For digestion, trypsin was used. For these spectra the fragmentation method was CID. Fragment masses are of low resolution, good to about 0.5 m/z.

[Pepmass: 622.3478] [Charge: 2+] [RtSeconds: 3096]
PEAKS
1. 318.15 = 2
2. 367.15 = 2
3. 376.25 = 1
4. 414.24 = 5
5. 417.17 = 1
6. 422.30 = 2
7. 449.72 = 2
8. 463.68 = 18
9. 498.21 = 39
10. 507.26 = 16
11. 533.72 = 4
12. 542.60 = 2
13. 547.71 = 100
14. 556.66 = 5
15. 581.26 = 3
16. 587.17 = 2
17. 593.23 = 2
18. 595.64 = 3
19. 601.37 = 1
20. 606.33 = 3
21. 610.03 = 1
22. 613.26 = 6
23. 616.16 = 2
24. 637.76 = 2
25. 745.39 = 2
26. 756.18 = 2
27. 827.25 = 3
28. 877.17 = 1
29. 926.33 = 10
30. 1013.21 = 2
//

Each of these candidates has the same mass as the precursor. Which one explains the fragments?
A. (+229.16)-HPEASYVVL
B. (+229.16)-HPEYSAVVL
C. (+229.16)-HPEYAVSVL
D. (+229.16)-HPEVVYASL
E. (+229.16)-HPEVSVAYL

C, i.e. (+229.16)-HPEYAVSVL. Matching the b and y ions to the spectrum gives 7 for A, 8 for B, 13 for C, 4 for D and 4 for E.

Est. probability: 99%
Ion assignments:
y3	318.15
b5	827.25
b5++	414.24
b6	926.33
b6++	463.68
b7++	507.26
b8++	556.66
b7-H2O++	498.21
b8-H2O++	547.71
p-H2O++	613.26